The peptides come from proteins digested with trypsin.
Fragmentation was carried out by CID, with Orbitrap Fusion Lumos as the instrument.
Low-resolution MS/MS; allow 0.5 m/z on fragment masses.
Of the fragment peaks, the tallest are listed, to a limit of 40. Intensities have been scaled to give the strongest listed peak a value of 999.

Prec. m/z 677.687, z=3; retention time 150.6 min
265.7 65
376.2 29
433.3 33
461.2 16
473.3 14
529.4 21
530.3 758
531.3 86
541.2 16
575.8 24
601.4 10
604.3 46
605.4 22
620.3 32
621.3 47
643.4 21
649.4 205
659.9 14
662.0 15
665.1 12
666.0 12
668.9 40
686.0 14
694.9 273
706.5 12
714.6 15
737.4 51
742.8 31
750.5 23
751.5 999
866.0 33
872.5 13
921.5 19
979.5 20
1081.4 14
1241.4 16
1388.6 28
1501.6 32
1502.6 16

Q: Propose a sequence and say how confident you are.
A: [TMT6plex]-YVDSNLC[Carbamidomethyl]C[Carbamidomethyl]FIPGK[TMT6plex] (prob. 99%)

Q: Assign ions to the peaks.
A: 376.2 -> y1, 433.3 -> y2, 530.3 -> y3, 265.7 -> y3²⁺, 643.4 -> y4, 921.5 -> b6, 1081.4 -> b7, 621.3 -> b8²⁺, 1388.6 -> b9, 694.9 -> b9²⁺, 1501.6 -> b10, 751.5 -> b10²⁺, 531.3 -> y3 iso1, 1502.6 -> b10 iso1

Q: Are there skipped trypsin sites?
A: None.

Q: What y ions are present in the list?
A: y1, y2, y3 and y4.

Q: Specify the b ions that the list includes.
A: b6, b7, b8, b9 and b10.

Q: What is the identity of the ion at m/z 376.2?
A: The ion y1 accounts for m/z 376.2: the last residue (K), charge 1+.